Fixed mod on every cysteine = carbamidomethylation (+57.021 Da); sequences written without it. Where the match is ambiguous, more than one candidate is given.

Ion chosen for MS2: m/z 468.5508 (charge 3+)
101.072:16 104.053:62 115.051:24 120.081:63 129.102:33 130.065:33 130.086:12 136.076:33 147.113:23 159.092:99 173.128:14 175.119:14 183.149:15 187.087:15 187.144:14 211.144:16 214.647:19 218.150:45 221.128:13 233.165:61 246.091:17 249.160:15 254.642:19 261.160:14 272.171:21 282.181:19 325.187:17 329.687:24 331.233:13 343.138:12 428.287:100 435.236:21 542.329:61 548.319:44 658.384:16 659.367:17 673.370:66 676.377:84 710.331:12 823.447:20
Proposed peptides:
#1 GGNNDSWMNPLAK: 0.99
Mods: none
Theoretical neutral mass: 1402.6299 Da
Precursor error: +0.4 ppm
Share of listed intensity explained: 53%
Neutral mass: 1402.631 Da
Peaks accounted for: 147.113 [y1]; 218.150 [y2]; 331.233 [y3]; 428.287 [y4]; 214.647 [y4^2]; 542.329 [y5]; 673.370 [y6]; 115.051 [b2]; 343.138 [b4]; 129.102 [y1-H2O]; 130.086 [y1-NH3]; 183.149 [PL-CO internal]; 211.144 [PL internal]; 246.091 [MN internal]; 282.181 [PLA internal]; 325.187 [NPL internal]; 104.053 [imm(M)]; 159.092 [imm(W)]

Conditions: The sample analysed here came from Homo sapiens. The sample: strain: HEK293T; medium: DMEM with 10% fetal calf serum and 2 mM glutamine; method: Q Exactive, HCD, label-free. Proteolysis: trypsin. The technique used to fragment the peptides was HCD.